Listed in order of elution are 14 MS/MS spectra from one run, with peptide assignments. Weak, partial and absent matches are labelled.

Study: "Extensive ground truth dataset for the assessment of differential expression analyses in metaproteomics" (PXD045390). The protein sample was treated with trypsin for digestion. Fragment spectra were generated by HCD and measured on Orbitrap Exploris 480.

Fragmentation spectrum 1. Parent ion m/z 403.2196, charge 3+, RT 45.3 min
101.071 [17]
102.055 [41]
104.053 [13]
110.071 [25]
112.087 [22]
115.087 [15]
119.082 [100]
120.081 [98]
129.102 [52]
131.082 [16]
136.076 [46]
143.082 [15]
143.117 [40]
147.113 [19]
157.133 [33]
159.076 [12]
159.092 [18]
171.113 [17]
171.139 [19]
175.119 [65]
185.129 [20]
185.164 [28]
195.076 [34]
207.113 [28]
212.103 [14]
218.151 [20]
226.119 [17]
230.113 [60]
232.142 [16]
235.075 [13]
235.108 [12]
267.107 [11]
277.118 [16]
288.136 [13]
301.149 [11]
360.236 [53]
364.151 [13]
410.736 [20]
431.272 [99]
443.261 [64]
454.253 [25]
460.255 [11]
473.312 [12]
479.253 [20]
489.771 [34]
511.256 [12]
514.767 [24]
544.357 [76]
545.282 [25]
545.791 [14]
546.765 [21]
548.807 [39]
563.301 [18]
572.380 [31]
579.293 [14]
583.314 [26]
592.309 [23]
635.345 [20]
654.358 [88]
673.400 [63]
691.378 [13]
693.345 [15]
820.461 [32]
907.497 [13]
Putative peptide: TQASFELAGKR
Est. probability: 99%
Molecular formula: C52H86N16O17; Intensity explained: 41%; Backbone bonds with an ion: 8 of 10; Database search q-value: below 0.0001
Peak assignments: 431.272 (y4) | 120.081 (imm. F) | 544.357 (y5) | 175.119 (y1) | 673.400 (y6) | 230.113 (b2) | 360.236 (y3) | 102.055 (imm. E) | 489.771 (y9^2) | 820.461 (y7) | 545.282 (y10-17^2) | 454.253 (y8^2) | 112.087 (imm. R-17) | 410.736 (y7^2) | 101.071 (imm. Q) | 212.103 (b2-18) | 907.497 (y8) | 364.151 (internal-SFE) | 301.149 (b3)

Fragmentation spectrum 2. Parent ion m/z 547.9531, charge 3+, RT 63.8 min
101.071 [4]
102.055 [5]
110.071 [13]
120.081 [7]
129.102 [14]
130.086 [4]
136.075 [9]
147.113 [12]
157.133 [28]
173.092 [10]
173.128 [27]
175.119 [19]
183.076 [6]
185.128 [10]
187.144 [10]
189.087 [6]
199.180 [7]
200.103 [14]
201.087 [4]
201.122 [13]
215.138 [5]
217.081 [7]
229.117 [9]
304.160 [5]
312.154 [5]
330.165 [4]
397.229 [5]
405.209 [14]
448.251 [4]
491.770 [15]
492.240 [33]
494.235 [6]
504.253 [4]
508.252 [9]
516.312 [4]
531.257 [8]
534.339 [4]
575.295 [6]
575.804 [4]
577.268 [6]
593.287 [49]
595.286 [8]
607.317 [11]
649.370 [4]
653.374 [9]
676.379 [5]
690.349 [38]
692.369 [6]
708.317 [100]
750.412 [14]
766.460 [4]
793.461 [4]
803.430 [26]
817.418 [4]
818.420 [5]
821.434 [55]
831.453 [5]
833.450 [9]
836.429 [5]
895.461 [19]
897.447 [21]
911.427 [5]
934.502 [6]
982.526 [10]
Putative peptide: IAGHEVTLLDTSTER
Est. probability: 99%
Molecular formula: C69H116N20O26; Intensity explained: 50%; Backbone bonds with an ion: 9 of 14; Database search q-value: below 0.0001
Peak assignments: 708.317 (y6) | 593.287 (y5) | 690.349 (b7-18) | 492.240 (y4) | 157.133 (a2) | 803.430 (b8-18) | 175.119 (y1) | 405.209 (y3) | 110.071 (imm. H) | 607.317 (b6) | 187.144 (internal-TL-28) | 185.128 (b2) | 229.117 (internal-EV) | 508.252 (b5) | 217.081 (internal-DT) | 189.087 (internal-TS) | 102.055 (imm. E) | 215.138 (internal-TL) | 304.160 (y2) | 575.804 (b11^2)
Likely interfering peptide: LSEIHAVAGAK/2 at m/z 548.31, with 147.113 (y1) | 201.122 (b2) | 330.165 (b3) | 516.312 (y6) | 653.374 (y7) | 750.412 (b7) | 766.460 (y8) | 982.526 (y10)

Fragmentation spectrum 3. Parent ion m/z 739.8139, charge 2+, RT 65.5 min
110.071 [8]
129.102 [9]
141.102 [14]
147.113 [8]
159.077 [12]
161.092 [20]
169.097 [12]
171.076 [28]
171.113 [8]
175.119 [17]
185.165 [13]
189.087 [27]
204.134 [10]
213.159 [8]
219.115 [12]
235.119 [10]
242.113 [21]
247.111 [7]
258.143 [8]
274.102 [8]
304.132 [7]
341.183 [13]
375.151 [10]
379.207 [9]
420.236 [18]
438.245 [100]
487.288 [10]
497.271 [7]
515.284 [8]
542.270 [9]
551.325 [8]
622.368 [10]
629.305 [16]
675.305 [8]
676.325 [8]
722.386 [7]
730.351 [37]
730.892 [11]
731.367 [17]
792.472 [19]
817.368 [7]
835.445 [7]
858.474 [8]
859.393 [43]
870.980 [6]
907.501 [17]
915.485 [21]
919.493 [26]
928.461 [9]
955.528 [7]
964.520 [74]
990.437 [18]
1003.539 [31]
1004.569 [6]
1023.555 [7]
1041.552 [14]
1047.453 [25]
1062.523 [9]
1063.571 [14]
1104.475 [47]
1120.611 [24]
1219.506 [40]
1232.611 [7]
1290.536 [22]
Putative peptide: TSADGGMETSYGFR
Est. probability: 99%
Molecular formula: C61H91N17O24S; Intensity explained: 37%; Backbone bonds with an ion: 11 of 13; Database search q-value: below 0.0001
Peak assignments: 1104.475 (y10) | 859.393 (y7) | 1219.506 (y11) | 730.351 (y6) | 171.076 (b2-18) | 189.087 (b2) | 1047.453 (y9) | 1290.536 (y12) | 242.113 (b3-18) | 161.092 (a2) | 990.437 (y8) | 175.119 (y1) | 629.305 (y5) | 375.151 (b4) | 379.207 (y3) | 542.270 (y4) | 274.102 (internal-SAD)

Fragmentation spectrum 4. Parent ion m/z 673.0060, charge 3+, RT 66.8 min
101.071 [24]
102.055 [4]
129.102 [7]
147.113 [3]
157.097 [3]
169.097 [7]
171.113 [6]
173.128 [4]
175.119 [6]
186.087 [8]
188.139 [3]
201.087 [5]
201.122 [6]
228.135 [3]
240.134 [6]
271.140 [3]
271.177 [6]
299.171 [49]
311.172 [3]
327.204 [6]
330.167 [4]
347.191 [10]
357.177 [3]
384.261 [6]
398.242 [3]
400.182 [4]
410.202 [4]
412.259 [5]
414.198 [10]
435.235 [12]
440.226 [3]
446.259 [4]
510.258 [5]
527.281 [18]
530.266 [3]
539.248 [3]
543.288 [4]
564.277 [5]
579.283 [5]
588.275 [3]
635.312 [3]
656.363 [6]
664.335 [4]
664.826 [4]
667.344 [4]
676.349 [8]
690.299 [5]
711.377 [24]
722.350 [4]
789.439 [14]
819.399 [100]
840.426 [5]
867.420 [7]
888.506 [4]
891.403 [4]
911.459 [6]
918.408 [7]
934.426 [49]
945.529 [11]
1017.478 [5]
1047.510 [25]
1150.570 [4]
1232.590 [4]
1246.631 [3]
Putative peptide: QAEAPAVAEPAAAEPAPAEAR
Est. probability: 90%
Molecular formula: C86H137N25O31; Intensity explained: 17%; Backbone bonds with an ion: 8 of 20; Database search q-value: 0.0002
Peak assignments: 711.377 (y7) | 101.071 (a1) | 347.191 (y7-18^2) | 867.420 (b9) | 911.459 (y9) | 175.119 (y1) | 840.426 (y8) | 543.288 (y5) | 400.182 (b4) | 102.055 (imm. E) | 667.344 (b7)

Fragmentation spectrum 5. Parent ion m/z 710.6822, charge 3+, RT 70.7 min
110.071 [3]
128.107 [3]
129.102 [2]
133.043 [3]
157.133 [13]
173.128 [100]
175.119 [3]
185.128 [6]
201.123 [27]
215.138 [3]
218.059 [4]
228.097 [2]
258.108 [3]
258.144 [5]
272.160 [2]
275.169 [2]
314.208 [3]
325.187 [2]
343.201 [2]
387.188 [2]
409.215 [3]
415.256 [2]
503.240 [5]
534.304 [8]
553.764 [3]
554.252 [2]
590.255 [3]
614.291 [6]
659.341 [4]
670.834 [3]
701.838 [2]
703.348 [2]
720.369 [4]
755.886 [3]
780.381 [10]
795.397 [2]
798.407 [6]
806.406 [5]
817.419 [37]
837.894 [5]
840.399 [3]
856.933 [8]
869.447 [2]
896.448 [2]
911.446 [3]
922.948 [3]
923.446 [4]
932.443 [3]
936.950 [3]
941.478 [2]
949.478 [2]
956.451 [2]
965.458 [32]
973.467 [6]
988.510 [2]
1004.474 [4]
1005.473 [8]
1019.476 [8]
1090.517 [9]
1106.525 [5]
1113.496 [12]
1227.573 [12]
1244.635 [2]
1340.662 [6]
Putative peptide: SIGC(+57.02)TTAVIHASDPGEPVYR
Est. probability: 99%
Molecular formula: C91H144N26O31S; Intensity explained: 67%; Backbone bonds with an ion: 14 of 19; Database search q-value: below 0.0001
Peak assignments: 173.128 (a2) | 817.419 (y7) | 965.458 (y18^2) | 201.123 (b2) | 1227.573 (y11) | 1090.517 (y10) | 856.933 (y16^2) | 534.304 (y4) | 1019.476 (y9) | 614.291 (y11^2) | 1340.662 (y12) | 806.406 (y15^2) | 258.144 (b3) | 218.059 (internal-GC(+57.02)) | 720.369 (y6) | 670.834 (y12^2) | 755.886 (y14^2) | 110.071 (imm. H) | 932.443 (y8) | 936.950 (y17^2) | 175.119 (y1) | 409.215 (y7^2) | 133.043 (imm. C(cam)) | 703.348 (y6-17) | 956.451 (y18-18^2) | 272.160 (internal-TAV)

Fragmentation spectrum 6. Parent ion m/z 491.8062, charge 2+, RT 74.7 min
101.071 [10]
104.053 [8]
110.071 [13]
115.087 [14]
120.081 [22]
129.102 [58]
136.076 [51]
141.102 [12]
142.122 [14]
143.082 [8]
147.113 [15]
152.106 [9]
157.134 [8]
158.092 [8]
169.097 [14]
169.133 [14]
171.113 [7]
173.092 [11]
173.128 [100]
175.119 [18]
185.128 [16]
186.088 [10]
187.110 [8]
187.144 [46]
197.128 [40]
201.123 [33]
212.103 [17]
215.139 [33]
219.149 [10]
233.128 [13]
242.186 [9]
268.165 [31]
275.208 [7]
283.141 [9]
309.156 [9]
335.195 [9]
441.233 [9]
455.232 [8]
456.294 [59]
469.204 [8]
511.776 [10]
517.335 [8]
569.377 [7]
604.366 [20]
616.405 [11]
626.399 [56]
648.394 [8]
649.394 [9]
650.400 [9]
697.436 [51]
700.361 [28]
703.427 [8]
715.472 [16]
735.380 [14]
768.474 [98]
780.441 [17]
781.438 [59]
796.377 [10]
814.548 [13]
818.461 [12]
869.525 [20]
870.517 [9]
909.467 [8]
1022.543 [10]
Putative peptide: LTAAGLPLAR
Est. probability: 99%
Molecular formula: C44H79N13O12; Intensity explained: 36%; Backbone bonds with an ion: 7 of 9; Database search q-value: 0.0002
Peak assignments: 768.474 (y8) | 456.294 (y4) | 626.399 (y6) | 697.436 (y7) | 187.144 (a2) | 197.128 (b2-18) | 215.139 (b2) | 268.165 (b3-18) | 869.525 (y9) | 175.119 (y1) | 158.092 (y1-17) | 569.377 (y5)
Likely interfering peptide: LKAGEC(+57.02)HLIPYPNAADVSELKK/5 at m/z 491.46, with 147.113 (y1) | 242.186 (b2) | 275.208 (y2) | 517.335 (y4) | 604.366 (y5) | 796.377 (b7) | 818.461 (y7) | 909.467 (b8) | 1022.543 (b9)

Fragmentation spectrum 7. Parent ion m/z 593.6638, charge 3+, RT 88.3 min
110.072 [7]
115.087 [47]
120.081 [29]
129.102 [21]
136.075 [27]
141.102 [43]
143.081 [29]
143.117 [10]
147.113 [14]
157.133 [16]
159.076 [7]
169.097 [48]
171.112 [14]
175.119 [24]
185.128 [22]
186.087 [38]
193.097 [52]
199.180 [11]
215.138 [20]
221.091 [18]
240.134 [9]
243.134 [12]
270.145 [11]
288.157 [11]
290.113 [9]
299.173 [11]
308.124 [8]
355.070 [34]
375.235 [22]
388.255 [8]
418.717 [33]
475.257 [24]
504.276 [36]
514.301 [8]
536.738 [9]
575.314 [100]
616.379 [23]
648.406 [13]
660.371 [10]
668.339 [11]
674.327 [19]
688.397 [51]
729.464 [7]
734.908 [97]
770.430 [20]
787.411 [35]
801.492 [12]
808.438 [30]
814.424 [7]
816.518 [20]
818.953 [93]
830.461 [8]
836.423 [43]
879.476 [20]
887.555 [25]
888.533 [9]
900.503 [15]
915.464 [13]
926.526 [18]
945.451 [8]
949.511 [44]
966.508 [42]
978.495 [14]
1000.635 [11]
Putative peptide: AAPAPRPTTDILAELSR
Est. probability: 99%
Molecular formula: C77H131N23O25; Intensity explained: 36%; Backbone bonds with an ion: 9 of 16; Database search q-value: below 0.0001
Peak assignments: 575.314 (y5) | 734.908 (y13^2) | 818.953 (y15^2) | 688.397 (y6) | 115.087 (a2) | 504.276 (y4) | 143.081 (b2) | 175.119 (y1) | 375.235 (y3) | 770.430 (y14^2) | 978.495 (b10) | 668.339 (internal-PRPTTD) | 288.157 (y5^2) | 240.134 (b3)

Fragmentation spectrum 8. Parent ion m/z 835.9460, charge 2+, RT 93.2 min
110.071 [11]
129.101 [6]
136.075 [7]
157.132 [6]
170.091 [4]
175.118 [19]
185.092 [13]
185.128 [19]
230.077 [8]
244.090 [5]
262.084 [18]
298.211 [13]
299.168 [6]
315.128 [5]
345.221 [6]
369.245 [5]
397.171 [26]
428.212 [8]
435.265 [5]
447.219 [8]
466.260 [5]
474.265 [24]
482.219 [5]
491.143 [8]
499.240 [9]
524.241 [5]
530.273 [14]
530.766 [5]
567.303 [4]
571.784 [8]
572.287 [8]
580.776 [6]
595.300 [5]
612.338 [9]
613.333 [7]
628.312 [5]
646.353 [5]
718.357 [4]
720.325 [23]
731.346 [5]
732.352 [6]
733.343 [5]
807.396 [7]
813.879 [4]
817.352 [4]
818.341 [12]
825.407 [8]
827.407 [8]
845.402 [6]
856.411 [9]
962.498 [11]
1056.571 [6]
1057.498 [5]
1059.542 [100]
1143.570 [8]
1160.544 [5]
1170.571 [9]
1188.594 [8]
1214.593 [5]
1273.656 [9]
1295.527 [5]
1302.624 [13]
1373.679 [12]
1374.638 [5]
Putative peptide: IAIANEPPFTAVGADGK
Est. probability: 90%
Molecular formula: C75H119N19O24; Intensity explained: 43%; Backbone bonds with an ion: 7 of 16; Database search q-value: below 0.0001
Peak assignments: 1059.542 (y11) | 185.128 (b2) | 530.273 (y11^2) | 1302.624 (y13) | 298.211 (b3) | 1373.679 (y14) | 962.498 (y10) | 1170.571 (y12-18) | 612.338 (b6) | 447.219 (y5) | 1188.594 (y12) | 428.212 (internal-IANE) | 613.333 (internal-PPFTAV) | 157.132 (a2) | 129.101 (y1-18) | 299.168 (internal-IAN) | 595.300 (b6-17) | 315.128 (internal-ANE) | 369.245 (b4) | 244.090 (internal-GAD) | 466.260 (b5-17)

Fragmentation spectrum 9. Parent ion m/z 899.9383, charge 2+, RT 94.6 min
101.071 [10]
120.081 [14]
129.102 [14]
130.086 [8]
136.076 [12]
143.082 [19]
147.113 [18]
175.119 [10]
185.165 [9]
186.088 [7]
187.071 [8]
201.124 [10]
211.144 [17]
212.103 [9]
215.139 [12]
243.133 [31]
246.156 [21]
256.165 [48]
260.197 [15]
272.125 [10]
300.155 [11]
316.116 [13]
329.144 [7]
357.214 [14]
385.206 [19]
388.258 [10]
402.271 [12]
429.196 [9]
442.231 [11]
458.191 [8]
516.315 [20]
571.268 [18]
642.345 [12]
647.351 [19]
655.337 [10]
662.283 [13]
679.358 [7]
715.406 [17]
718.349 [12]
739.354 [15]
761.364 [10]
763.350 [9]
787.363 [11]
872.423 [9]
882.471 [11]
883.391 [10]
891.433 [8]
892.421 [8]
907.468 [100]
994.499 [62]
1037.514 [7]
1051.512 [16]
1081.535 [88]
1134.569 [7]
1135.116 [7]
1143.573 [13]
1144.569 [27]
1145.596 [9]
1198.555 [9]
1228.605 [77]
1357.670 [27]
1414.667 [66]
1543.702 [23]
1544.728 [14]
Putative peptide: AALEGEFSSPYMQQLK
Est. probability: 99%
Molecular formula: C80H123N19O26S; Intensity explained: 73%; Backbone bonds with an ion: 13 of 15; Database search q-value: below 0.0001
Peak assignments: 907.468 (y7) | 1081.535 (y9) | 1228.605 (y10) | 1414.667 (y12) | 994.499 (y8) | 256.165 (b3) | 243.133 (internal-LE) | 1357.670 (y11) | 1543.702 (y13) | 516.315 (y4) | 647.351 (y5) | 385.206 (b4) | 143.082 (b2) | 147.113 (y1) | 571.268 (b6) | 260.197 (y2) | 357.214 (a4) | 120.081 (imm. F) | 129.102 (y1-18) | 316.116 (internal-EGE) | 215.139 (internal-LE-28) | 136.076 (imm. Y) | 718.349 (b7) | 787.363 (b8-18) | 442.231 (b5) | 300.155 (internal-LEG) | 101.071 (imm. Q) | 388.258 (y3) | 761.364 (internal-PYMQQL) | 272.125 (internal-SSP) | 429.196 (internal-LEGE) | 763.350 (y13-18^2) | 130.086 (y1-17) | 891.433 (prec-17^2) | 892.421 (b9) | 187.071 (internal-EG)

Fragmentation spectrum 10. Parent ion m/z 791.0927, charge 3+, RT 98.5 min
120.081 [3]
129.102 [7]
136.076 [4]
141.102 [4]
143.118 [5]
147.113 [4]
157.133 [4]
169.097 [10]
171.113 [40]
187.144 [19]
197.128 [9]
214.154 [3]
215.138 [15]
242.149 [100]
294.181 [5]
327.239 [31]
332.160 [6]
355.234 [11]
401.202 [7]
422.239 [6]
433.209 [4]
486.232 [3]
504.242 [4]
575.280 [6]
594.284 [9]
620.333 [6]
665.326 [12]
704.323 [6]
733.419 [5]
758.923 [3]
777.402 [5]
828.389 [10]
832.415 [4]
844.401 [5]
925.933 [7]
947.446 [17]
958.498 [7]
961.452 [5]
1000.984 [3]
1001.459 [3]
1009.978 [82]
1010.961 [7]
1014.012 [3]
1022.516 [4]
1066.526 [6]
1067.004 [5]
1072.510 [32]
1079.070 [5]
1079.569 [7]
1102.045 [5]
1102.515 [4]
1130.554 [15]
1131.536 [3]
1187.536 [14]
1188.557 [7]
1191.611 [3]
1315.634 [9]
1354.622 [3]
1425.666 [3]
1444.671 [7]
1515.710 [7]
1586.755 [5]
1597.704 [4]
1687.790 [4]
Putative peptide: TLLQTYVGPHASEQILSGVTTR
Est. probability: 60%
Peak assignments: 187.144 (a2) | 215.138 (b2) | 197.128 (b2-18) | 1079.569 (y20^2 isotope) | 958.498 (y18^2) | 620.333 (y6) | 1079.070 (y20^2) | 733.419 (y7) | 1022.516 (y19^2) | 136.076 (imm. Y) | 1014.012 (y19-17^2)
Likely interfering peptide: IGALPAYTAAEKDPFYAGDQFK/3 at m/z 791.72, with 147.113 (y1) | 171.113 (b2) | 242.149 (b3) | 294.181 (y2) | 355.234 (b4) | 422.239 (y3) | 594.284 (y5) | 665.326 (y6) | 828.389 (y7) | 1072.510 (y9) | 1187.536 (y10) | 1315.634 (y11) | 1444.671 (y12) | 1515.710 (y13) | 1586.755 (y14) | 1687.790 (y15)

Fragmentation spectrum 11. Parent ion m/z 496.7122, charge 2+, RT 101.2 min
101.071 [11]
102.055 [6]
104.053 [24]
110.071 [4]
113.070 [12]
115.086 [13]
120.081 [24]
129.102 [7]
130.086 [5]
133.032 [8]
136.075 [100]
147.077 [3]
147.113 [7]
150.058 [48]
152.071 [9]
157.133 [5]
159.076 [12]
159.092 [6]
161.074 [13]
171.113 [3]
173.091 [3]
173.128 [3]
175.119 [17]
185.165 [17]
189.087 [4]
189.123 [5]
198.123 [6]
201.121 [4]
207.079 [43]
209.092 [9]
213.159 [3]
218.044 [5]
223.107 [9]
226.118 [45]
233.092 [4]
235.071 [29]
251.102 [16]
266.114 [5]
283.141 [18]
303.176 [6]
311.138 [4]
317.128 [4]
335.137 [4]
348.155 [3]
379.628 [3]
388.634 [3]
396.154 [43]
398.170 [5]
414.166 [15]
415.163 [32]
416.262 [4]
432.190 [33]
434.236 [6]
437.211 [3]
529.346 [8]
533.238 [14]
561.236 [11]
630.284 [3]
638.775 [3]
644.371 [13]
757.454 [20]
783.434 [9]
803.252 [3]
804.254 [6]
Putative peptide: YSYFPQGM
Est. probability: 99%
Molecular formula: C47H61N9O13S; Intensity explained: 62%; Backbone bonds with an ion: 6 of 7; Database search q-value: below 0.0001
Peak assignments: 136.075 (imm. Y) | 150.058 (y1) | 226.118 (internal-PQ) | 396.154 (b3-18) | 207.079 (y2) | 432.190 (y4) | 415.163 (y4-17) | 104.053 (imm. M) | 120.081 (imm. F) | 283.141 (internal-PQG) | 251.102 (b2) | 414.166 (b3) | 533.238 (a4) | 101.071 (imm. Q) | 561.236 (b4) | 223.107 (a2) | 198.123 (internal-PQ-28) | 398.170 (internal-SYF) | 335.137 (y3) | 233.092 (b2-18) | 311.138 (internal-YF) | 317.128 (y3-18)

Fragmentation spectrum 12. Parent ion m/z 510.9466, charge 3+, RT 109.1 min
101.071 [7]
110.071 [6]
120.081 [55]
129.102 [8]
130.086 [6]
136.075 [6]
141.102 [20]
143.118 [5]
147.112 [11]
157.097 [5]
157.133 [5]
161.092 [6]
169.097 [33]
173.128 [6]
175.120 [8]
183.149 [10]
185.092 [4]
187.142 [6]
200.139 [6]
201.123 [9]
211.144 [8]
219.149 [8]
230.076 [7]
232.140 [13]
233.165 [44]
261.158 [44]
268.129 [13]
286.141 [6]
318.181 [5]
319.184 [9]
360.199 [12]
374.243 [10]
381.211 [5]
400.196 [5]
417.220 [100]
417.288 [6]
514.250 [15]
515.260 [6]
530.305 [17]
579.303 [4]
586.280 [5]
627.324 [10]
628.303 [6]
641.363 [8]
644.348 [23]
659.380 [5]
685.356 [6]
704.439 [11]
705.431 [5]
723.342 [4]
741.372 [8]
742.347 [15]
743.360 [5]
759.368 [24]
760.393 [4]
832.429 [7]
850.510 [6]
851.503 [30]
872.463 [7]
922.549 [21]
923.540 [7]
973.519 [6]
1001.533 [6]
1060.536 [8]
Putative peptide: FILPSTLDNLGQGR
Est. probability: 99%
Molecular formula: C68H111N19O21; Intensity explained: 64%; Backbone bonds with an ion: 12 of 13; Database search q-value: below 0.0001
Peak assignments: 417.220 (y4) | 120.081 (imm. F) | 261.158 (b2) | 233.165 (a2) | 759.368 (y7) | 644.348 (y6) | 530.305 (y5) | 514.250 (internal-PSTLD) | 742.347 (y7-17) | 268.129 (internal-PST-18) | 232.140 (y2) | 360.199 (y3) | 183.149 (internal-LP-28) | 374.243 (b3) | 627.324 (y6-17) | 741.372 (y7-18) | 211.144 (internal-LP) | 641.363 (b6-18) | 1060.536 (y10) | 175.120 (y1) | 230.076 (internal-DN) | 101.071 (imm. Q) | 872.463 (y8) | 286.141 (internal-PST) | 1001.533 (b9) | 973.519 (y9) | 400.196 (y4-17) | 659.380 (b6) | 157.097 (internal-PS-28) | 579.303 (y11^2) | 185.092 (internal-PS)

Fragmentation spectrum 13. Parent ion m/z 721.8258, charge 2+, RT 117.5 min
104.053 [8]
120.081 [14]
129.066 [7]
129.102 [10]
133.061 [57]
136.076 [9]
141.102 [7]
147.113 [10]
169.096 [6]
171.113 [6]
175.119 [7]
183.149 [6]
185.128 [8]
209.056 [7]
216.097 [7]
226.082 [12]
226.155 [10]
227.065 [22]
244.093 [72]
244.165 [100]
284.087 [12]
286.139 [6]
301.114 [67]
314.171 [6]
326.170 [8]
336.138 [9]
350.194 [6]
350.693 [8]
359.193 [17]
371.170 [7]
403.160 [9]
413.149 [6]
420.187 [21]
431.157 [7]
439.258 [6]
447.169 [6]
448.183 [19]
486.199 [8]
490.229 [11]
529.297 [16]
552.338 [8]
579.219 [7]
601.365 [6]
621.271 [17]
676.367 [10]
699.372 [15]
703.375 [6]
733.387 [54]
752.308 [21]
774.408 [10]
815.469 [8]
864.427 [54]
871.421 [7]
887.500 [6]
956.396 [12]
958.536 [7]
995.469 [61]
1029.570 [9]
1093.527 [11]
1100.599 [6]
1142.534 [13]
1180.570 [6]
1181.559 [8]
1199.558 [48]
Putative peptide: DQGFMMGFGIDPK
Est. probability: 99%
Molecular formula: C64H95N15O19S2; Intensity explained: 67%; Backbone bonds with an ion: 10 of 12; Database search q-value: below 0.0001
Peak assignments: 244.165 (y2) | 244.093 (b2) | 301.114 (b3) | 995.469 (y9) | 733.387 (y7) | 864.427 (y8) | 1199.558 (y11) | 227.065 (b2-17) | 420.187 (a4) | 448.183 (b4) | 359.193 (y3) | 529.297 (y5) | 120.081 (imm. F) | 1142.534 (y10) | 226.082 (b2-18) | 284.087 (b3-17) | 147.113 (y1) | 676.367 (y6) | 226.155 (y2-18) | 129.102 (y1-18) | 336.138 (internal-GFM) | 326.170 (internal-IDP) | 104.053 (imm. M) | 579.219 (b5) | 216.097 (a2) | 431.157 (b4-17) | 286.139 (internal-GID) | 171.113 (internal-GI)

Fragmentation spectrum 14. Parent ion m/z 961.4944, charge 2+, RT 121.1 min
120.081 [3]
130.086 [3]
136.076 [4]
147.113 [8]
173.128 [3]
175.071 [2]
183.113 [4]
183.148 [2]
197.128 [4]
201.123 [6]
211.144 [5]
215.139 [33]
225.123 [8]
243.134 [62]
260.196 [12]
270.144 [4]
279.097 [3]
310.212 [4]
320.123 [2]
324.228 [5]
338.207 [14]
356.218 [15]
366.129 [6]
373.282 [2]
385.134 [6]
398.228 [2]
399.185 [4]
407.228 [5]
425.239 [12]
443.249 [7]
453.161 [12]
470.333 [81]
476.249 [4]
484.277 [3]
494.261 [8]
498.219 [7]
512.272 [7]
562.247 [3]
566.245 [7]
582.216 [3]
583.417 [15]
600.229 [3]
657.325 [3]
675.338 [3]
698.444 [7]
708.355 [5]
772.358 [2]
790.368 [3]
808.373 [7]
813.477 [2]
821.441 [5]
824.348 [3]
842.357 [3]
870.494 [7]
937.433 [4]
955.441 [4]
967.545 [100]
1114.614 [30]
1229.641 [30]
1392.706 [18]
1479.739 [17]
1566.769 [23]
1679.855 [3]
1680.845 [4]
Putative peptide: ELLSSYDFPGDDIPIIK
Est. probability: 99%
Molecular formula: C89H136N18O29; Intensity explained: 89%; Backbone bonds with an ion: 15 of 16; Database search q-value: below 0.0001
Peak assignments: 967.545 (y9) | 470.333 (y4) | 243.134 (b2) | 215.139 (a2) | 1114.614 (y10) | 1229.641 (y11) | 1566.769 (y14) | 1392.706 (y12) | 1479.739 (y13) | 356.218 (b3) | 583.417 (y5) | 338.207 (b3-18) | 425.239 (b4-18) | 453.161 (internal-SSYD) | 260.196 (y2) | 225.123 (b2-18) | 147.113 (y1) | 698.444 (y6) | 498.219 (internal-PGDDI) | 870.494 (y8) | 443.249 (b4) | 512.272 (b5-18) | 808.373 (b7) | 201.123 (internal-LS) | 366.129 (internal-SYD) | 385.134 (internal-PGDD) | 211.144 (internal-IP) | 324.228 (internal-IPI) | 136.076 (imm. Y) | 955.441 (b8) | 937.433 (b8-18) | 183.113 (internal-LS-18) | 1680.845 (y15 isotope) | 790.368 (b7-18) | 675.338 (b6-18) | 173.128 (internal-LS-28) | 1679.855 (y15) | 130.086 (y1-17) | 279.097 (internal-YD) | 120.081 (imm. F) | 484.277 (y9^2) | 175.071 (internal-SS) | 183.148 (internal-IP-28) | 813.477 (y7) | 373.282 (y3)